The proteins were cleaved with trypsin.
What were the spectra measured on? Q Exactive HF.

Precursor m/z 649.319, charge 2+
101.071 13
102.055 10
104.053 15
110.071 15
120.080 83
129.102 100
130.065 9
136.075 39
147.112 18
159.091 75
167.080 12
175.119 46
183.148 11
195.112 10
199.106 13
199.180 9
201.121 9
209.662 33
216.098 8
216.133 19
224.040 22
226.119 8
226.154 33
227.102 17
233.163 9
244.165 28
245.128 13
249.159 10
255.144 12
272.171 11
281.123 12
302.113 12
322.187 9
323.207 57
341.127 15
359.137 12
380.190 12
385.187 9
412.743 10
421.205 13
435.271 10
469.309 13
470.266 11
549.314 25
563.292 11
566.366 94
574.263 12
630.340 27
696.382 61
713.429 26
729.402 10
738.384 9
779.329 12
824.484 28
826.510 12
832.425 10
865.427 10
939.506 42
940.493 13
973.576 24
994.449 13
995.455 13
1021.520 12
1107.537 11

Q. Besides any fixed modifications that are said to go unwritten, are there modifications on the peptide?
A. No.

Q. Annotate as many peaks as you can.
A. y(1)+ +R (175.119); y(2)+ +F (322.187); y(3)+ +L (435.271); y(4)+ +N (549.314); y(5)+ +F (696.382); y(6)+ +K (824.484); y(6)++ (412.743); y(7)+ +D (939.506); y(8)++ +W (563.292); b(3)+ +GDW (359.137); b(3)-H2O+ (341.127); imm F (120.080); imm W (159.091)

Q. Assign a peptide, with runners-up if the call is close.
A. GDWDKFNLFR
Estimated confidence: almost certain, 99%

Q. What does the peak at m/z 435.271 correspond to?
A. The peak at m/z 435.271 is the ion y(3)+, which here means the last 3 residues (LFR), charge 1+.

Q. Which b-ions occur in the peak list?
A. b3.

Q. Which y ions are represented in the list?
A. y1, y2, y3, y4, y5, y6, y7 and y8.